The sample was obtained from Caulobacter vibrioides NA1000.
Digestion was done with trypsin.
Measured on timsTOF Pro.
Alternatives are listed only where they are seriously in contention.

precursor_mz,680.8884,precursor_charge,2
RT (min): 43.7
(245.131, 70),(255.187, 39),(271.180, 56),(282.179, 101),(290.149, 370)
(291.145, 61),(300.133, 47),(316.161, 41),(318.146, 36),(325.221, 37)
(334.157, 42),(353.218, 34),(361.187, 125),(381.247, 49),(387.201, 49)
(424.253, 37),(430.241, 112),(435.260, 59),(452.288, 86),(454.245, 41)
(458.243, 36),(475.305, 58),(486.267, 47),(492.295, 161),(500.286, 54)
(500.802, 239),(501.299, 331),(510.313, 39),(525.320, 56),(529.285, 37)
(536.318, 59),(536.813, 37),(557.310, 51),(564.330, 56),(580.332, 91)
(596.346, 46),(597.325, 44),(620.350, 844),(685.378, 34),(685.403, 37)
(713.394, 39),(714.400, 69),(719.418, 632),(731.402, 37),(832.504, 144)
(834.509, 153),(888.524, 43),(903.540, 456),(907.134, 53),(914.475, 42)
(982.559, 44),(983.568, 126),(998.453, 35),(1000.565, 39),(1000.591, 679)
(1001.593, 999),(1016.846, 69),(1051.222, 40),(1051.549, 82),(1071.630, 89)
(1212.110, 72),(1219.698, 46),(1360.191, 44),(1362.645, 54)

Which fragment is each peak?
ion	m/z
y4	492.295
y6 +GA	620.350
y7 +V	719.418
y8 +I	832.504
y9 +A	903.540
y10 +P	1000.591
y10++	500.802
y11 +A	1071.630
y11++	536.318
b3 +AAF	290.149
b4 +A	361.187
b5 +P	458.243
y2-NH3	271.180
y10-NH3	983.568
internal PAI	282.179
internal APAI	353.218
internal PAIV	381.247
internal AFAP	387.201

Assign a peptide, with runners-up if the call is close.
- AAFAPAIVGAGFLR | near certain

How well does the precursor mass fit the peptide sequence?
Calculated m/z 680.8904 implies an error of -3.0 ppm.